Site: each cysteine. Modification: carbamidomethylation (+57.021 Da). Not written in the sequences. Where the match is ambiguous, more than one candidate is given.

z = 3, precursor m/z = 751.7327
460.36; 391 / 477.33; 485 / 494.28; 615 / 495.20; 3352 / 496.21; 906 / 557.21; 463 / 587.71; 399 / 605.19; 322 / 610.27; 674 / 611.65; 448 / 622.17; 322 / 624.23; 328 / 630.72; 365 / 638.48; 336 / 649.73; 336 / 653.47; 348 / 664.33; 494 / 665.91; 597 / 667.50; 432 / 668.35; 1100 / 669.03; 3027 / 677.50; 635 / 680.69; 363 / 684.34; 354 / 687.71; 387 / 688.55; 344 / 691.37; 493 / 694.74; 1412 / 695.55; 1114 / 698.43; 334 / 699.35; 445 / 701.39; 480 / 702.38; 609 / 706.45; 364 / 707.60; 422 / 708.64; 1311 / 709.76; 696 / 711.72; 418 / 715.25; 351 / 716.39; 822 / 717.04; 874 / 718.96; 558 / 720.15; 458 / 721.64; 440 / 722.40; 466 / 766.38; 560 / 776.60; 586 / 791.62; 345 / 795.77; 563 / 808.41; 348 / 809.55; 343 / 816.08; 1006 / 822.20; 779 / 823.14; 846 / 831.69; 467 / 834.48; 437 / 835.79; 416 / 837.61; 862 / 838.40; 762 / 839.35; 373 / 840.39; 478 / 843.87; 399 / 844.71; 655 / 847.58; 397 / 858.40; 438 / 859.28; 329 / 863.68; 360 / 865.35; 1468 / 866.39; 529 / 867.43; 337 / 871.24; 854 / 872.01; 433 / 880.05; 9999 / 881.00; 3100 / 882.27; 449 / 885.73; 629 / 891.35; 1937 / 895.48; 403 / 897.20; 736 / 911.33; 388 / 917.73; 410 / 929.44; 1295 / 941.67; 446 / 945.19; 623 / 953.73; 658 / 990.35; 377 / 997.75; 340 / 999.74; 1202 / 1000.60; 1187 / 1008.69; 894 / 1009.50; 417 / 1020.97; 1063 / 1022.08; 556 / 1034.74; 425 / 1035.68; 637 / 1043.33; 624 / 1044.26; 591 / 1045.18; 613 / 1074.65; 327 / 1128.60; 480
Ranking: {"AR[Label:13C(6)15N(4)]QEQLELTLGR[Label:13C(6)15N(4)]VEDFYR[Label:13C(6)15N(4)]": 0.99}
Mods: a heavy SILAC label on R2, a heavy SILAC label on R12 and a heavy SILAC label on R18
Elemental formula: C79[13C]18H155N17[15N]12O31
Calculated monoisotopic mass: 2252.1692 Da
Precursor error: +3.1 ppm
Explained intensity: 27%
Bond coverage: 5 of 17
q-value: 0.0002
Measured neutral mass: 2252.176 Da
Residues whose order the peaks leave open: A1-R2, Q3-Q5, L6-E7, L8-R12, V13-E14, D15-R18
Ion assignments:
y(14)^2 or b(15)^2: 880.05
y(3) or b(4): 495.20
b(7): 865.35
y(11)^2: 694.74
b(12)^2: 708.64
y(13)^2: 816.08
y(16)^2: 1008.69
y(4): 610.27
b(7) iso1: 866.39

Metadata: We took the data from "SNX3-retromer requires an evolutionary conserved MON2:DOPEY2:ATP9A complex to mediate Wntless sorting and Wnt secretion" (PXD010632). Sample source (organism): Homo sapiens. Sample details: strain: RPE-1; material: cell lysate; extract: GFP nanotrap immunoprecipitation; silac channels: GFP (light), GFP-SNX3 (medium), GFP-SNX12 (heavy). Digestion was done with trypsin. Instrument: LTQ Orbitrap Velos (fragmentation by CID). Low-resolution MS/MS; allow 0.5 m/z on fragment masses.